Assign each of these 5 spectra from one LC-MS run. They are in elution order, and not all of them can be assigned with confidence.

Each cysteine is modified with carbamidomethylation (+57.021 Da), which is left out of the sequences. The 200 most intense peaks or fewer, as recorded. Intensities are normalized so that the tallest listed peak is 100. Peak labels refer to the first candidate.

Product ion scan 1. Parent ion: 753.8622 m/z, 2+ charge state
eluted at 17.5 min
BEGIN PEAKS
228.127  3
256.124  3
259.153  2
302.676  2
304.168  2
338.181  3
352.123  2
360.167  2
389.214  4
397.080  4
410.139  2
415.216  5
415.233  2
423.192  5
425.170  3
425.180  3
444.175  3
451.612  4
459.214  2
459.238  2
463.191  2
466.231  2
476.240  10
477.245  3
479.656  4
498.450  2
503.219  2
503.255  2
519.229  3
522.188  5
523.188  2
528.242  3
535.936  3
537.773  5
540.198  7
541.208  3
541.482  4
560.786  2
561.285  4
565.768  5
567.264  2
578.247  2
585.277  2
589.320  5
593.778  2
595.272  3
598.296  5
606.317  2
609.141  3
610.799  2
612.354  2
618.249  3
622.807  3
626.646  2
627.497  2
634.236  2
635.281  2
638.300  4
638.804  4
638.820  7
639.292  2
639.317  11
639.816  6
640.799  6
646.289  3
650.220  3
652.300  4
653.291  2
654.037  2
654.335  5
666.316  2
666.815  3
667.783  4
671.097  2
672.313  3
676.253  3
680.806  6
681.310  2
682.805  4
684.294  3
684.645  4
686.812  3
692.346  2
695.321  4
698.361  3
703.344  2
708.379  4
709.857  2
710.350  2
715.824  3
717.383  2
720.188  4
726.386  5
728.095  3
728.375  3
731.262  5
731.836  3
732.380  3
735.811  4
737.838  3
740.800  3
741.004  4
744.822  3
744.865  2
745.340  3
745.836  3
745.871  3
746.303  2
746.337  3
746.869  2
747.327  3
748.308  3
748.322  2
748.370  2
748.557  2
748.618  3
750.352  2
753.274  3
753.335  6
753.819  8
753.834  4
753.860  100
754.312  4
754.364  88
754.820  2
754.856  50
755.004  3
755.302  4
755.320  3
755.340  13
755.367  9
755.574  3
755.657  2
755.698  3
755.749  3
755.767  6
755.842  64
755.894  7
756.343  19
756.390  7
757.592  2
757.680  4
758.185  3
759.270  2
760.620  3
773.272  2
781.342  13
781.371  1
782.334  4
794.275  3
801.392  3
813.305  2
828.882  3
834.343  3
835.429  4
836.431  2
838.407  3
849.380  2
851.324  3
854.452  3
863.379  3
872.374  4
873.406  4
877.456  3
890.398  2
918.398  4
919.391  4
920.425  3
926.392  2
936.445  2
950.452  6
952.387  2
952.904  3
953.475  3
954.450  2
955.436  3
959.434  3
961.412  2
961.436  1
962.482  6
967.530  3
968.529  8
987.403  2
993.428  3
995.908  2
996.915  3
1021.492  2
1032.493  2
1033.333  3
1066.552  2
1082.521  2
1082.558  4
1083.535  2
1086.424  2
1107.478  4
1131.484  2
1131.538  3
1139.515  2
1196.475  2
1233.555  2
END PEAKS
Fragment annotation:
753.860,parent^2+
754.364,parent^2+ 13C
781.342,b(7)
639.317,y(11)^2+ 13C
476.240,y(4)
540.198,b(5)
638.820,y(11)^2+
680.806,b(12)^2+
639.816,y(11)^2+ 13C2
522.188,b(5)-H2O
589.320,y(5)
726.386,y(6)
389.214,y(3)
708.379,y(6)-H2O
1082.558,y(9)
918.398,b(8)
745.836,parent-NH3^2+ 13C
477.245,y(4) 13C
745.340,parent-NH3^2+
672.313,b(12)-NH3^2+
746.337,parent-NH3^2+ 13C2
967.530,y(8)
854.452,y(7)
425.180,b(4)
653.291,b(6)
523.188,b(5)-H2O 13C
459.214,y(4)-NH3
703.344,y(12)^2+
635.281,b(6)-H2O
744.865,parent-H2O^2+
681.310,b(12)^2+ 13C
Sequences that fit:
- TEGHDLQHISNQK (confidence 0.99)
Mods: none; Share of listed intensity explained: 33%; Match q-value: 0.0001

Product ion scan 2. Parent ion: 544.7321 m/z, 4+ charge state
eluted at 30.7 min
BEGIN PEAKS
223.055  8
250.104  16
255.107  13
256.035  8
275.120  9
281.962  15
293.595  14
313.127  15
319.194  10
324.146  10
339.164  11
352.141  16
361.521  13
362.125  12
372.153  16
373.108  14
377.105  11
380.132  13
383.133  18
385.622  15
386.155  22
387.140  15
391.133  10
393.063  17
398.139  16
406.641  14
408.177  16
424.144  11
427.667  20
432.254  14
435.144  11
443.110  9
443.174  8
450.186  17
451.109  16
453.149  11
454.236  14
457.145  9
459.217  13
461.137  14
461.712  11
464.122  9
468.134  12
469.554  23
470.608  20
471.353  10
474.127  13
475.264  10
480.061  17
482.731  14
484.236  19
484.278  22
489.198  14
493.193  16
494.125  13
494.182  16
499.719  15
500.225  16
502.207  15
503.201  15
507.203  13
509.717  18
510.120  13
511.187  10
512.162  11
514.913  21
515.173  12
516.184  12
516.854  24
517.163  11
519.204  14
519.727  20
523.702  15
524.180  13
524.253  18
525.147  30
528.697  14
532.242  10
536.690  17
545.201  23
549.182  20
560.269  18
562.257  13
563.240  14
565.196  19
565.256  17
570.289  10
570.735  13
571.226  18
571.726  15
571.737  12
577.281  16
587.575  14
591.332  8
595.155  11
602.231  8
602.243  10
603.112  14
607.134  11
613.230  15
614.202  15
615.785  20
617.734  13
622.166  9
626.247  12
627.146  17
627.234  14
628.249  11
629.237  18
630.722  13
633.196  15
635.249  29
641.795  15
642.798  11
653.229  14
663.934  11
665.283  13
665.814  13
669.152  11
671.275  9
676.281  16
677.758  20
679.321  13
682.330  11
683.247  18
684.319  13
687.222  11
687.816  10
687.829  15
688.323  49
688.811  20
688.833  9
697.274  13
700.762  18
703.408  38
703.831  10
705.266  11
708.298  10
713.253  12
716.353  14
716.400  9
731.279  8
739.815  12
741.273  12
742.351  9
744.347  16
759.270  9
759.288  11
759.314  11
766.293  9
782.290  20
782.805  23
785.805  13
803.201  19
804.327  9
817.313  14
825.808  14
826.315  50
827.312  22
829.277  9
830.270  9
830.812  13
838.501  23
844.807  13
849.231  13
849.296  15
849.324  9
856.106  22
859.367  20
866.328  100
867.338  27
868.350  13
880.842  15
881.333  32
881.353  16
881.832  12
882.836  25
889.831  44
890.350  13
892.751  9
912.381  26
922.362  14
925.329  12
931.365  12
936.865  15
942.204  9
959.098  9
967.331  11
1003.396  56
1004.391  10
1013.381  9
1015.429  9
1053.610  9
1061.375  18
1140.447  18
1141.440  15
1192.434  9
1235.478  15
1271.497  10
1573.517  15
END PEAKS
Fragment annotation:
866.328,y(7)
1003.396,y(8)
889.831,y(14)^2+
881.333,y(14)-NH3^2+
635.249,y(10)^2+
867.338,y(7) 13C
782.290,y(12)^2+
700.762,y(11)^2+
1140.447,y(9)
493.193,y(8)-H2O^2+
502.207,y(8)^2+
880.842,y(14)-H2O^2+
849.296,y(7)-NH3
825.808,y(13)^2+
817.313,y(13)-NH3^2+
570.735,y(9)^2+
881.832,y(14)-NH3^2+ 13C
626.247,y(10)-H2O^2+
1004.391,y(8) 13C
Sequences that fit:
- IGQVQSYMEHHCNNSTDR (confidence 0.90)
Mods: only the fixed ones; Share of listed intensity explained: 16%; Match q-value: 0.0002

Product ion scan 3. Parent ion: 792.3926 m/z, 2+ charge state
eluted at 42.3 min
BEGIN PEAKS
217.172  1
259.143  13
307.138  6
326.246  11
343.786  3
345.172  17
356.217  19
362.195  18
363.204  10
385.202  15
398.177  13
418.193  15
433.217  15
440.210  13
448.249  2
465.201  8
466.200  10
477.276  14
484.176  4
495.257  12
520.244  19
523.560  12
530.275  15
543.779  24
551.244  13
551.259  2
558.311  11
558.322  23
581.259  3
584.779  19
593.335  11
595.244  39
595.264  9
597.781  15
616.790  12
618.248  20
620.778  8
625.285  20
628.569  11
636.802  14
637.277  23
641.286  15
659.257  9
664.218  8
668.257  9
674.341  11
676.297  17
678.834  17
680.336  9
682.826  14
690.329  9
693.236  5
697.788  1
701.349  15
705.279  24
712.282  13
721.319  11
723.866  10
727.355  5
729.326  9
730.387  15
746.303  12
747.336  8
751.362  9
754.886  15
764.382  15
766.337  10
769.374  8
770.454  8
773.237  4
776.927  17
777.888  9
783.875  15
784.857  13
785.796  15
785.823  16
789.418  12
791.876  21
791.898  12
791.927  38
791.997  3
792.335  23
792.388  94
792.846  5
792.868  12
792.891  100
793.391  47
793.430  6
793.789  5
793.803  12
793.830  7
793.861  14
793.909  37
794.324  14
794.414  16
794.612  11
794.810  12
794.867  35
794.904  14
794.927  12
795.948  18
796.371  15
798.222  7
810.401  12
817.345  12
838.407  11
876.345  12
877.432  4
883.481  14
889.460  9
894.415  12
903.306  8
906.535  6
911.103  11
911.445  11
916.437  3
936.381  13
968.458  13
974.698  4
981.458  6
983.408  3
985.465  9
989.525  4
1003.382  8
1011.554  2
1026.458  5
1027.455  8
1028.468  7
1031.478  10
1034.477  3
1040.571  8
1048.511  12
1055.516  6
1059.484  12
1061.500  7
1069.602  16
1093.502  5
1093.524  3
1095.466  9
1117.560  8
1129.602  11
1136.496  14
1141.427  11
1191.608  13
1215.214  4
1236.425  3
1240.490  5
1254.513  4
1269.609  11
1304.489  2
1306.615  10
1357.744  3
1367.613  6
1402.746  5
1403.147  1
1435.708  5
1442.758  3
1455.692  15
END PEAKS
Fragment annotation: -
Sequences that fit: unassigned

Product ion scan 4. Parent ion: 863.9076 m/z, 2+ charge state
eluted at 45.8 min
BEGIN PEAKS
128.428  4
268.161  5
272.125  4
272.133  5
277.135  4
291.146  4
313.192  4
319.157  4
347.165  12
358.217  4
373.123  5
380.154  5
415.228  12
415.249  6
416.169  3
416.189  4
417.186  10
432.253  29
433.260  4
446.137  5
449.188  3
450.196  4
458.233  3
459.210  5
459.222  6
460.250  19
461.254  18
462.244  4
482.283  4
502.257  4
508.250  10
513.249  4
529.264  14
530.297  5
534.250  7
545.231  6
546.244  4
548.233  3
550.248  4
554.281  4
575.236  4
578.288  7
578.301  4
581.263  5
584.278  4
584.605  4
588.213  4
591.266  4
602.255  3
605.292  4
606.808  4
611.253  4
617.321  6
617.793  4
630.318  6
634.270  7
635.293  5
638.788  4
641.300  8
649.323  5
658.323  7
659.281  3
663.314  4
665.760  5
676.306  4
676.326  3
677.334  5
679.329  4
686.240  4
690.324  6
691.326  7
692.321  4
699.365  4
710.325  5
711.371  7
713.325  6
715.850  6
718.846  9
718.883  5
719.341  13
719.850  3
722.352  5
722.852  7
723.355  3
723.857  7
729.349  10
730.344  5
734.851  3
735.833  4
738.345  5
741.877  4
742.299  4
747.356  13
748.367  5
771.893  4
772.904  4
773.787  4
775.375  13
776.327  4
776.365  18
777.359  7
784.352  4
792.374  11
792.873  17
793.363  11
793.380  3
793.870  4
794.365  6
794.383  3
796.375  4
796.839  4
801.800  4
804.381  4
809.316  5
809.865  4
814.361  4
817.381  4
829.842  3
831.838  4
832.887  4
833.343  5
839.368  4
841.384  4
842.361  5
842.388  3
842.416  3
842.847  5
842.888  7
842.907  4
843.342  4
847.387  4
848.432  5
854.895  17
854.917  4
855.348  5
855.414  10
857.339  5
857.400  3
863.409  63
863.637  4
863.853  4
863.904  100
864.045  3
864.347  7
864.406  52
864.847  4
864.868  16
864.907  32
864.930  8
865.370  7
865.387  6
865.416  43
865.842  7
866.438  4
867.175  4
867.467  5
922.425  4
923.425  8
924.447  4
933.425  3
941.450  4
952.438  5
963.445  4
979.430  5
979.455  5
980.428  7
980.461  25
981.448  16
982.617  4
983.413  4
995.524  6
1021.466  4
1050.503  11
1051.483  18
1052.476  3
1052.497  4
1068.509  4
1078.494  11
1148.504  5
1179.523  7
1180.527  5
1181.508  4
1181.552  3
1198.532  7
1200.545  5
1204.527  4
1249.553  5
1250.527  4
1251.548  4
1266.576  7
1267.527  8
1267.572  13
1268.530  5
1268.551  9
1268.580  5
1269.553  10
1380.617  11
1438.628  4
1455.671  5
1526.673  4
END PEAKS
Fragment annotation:
863.904,parent^2+
864.406,parent^2+ 13C
864.907,parent^2+ 13C2
980.461,y(9)
460.250,b(5)
1051.483,y(10)
776.365,y(7)
854.895,parent-H2O^2+
792.873,y(15)^2+
529.264,b(6)-H2O
747.356,b(8)
719.341,y(14)^2+
1267.572,y(12)
347.165,b(4)
1380.617,y(13)
729.349,b(8)-H2O
923.425,y(8)
658.323,b(7)-H2O
578.288,y(5)
634.270,y(12)^2+
1249.553,y(12)-H2O
710.325,y(14)-H2O^2+
1268.580,y(12) 13C
272.133,b(3)-H2O
784.352,y(15)-NH3^2+
1250.527,y(12)-NH3
804.381,b(9)
679.329,y(6)
793.380,y(15)^2+ 13C
933.425,b(10)-H2O
676.326,b(7)
Sequences that fit:
- AAFGLSEAGFN(-nh3)TACVTK (confidence 0.40)

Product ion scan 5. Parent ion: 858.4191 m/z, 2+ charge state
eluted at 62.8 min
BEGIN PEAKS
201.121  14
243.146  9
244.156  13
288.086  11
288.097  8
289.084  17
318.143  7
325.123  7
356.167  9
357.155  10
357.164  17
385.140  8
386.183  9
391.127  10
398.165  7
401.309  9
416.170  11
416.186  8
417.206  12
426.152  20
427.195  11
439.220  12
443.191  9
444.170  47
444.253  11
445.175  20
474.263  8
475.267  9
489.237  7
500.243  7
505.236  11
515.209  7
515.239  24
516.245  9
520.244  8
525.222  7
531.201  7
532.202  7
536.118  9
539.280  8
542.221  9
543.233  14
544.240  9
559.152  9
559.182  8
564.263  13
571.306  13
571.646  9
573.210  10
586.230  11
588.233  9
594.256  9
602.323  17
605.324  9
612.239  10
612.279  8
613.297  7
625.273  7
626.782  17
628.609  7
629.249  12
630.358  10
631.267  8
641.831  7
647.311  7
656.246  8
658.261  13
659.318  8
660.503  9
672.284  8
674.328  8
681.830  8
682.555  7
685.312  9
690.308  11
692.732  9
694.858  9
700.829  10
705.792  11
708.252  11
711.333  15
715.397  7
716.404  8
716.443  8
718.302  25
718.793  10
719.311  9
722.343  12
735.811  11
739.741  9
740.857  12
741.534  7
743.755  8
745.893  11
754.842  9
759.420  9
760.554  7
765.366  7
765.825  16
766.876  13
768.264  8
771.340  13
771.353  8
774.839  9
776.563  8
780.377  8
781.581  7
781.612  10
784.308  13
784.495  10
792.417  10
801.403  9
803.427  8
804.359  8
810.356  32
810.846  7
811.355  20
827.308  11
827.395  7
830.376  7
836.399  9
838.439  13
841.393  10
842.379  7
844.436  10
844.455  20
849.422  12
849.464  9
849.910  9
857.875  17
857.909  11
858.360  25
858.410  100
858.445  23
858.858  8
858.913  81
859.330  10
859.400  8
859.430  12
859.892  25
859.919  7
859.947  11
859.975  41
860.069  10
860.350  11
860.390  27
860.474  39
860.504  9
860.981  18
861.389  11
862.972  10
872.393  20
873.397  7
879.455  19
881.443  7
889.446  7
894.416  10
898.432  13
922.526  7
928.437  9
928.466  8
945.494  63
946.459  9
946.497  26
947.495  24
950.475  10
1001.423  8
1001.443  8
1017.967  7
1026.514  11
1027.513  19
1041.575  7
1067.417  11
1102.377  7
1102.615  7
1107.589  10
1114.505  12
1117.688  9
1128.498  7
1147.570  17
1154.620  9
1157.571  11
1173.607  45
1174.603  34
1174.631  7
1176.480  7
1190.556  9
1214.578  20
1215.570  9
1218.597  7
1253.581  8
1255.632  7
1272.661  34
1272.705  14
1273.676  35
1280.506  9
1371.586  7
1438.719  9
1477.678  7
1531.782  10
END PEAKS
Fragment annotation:
945.494,y(8)
444.170,b(5)
1173.607,y(10)
1174.603,y(10) 13C
1272.661,y(11)
946.497,y(8) 13C
515.239,a(6)
947.495,y(8) 13C2
844.455,y(7)
426.152,b(5)-H2O
872.393,b(9)
445.175,b(5) 13C
602.323,y(5)
543.233,b(6)
658.261,b(7)
771.340,b(8)
849.422,parent-H2O^2+
1114.505,b(11)
288.086,b(3)
516.245,a(6) 13C
849.910,parent-NH3^2+
544.240,b(6) 13C
1001.443,b(10)
474.263,y(4)
928.466,y(8)-NH3
873.397,b(9) 13C
715.397,y(6)
1255.632,y(11)-NH3
525.222,b(6)-H2O
Sequences that fit:
- N(deam)GDGVVDITELQEGLR (confidence 0.55)

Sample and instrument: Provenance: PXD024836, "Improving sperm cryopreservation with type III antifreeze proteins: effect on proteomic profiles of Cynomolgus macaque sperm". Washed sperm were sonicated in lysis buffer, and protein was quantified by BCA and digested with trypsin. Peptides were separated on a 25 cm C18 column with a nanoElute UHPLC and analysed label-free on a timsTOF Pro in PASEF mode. Experimental condition: organism: Macaca fascicularis; material: sperm. Protease: trypsin. Instrument | timsTOF Pro.